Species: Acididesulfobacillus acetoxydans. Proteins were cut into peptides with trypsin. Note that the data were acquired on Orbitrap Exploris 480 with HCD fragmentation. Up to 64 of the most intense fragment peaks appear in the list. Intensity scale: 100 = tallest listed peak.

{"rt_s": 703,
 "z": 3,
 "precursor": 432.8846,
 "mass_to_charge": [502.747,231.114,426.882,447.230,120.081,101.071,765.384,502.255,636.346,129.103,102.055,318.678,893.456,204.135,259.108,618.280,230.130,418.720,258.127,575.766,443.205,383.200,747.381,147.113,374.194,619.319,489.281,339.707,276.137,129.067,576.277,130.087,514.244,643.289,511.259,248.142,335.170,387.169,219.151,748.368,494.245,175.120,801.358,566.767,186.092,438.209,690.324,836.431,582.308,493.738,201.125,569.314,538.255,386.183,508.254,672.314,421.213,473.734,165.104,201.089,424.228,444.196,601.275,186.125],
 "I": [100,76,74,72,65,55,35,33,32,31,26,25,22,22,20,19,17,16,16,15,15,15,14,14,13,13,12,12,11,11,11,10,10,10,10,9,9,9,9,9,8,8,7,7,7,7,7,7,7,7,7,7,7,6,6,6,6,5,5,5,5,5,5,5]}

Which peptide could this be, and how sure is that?
1. QFQGAEFREGK (prob. 99%)

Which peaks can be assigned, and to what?
y1 = 147.113, y2 = 204.135, y4 = 489.281, y5 = 636.346, y5++ = 318.678, y6 = 765.384, y6++ = 383.200, y7 = 836.431, y7++ = 418.720, y8 = 893.456, y8++ = 447.230, y9++ = 511.259, b2 = 276.137, b10++ = 575.766, y1-H2O = 129.103, y1-NH3 = 130.087, y2-H2O = 186.125, y5-NH3 = 619.319, y6-H2O = 747.381, y6-NH3 = 748.368, y6-H2O++ = 374.194, y9-H2O++ = 502.255, y9-NH3++ = 502.747, y10-NH3++ = 576.277, b2-H2O = 258.127, b2-NH3 = 259.108, b3-H2O = 386.183, b3-NH3 = 387.169, b4-H2O = 443.205, b4-NH3 = 444.196, b5-H2O = 514.244, b6-H2O = 643.289, b8-H2O++ = 473.734, b9-H2O++ = 538.255, b10-H2O++ = 566.767, a1 = 101.071, a2 = 248.142, parent-H2O+++ = 426.882, int GA = 129.067, int AE = 201.089, imm. E = 102.055, imm. F = 120.081

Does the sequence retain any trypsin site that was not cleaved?
Yes, 1: after R8.

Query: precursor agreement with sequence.
That is an error of +4.7 ppm, since the calculated m/z is 432.8826.

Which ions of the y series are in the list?
y1, y2, y4, y5, y6, y7, y8 and y9.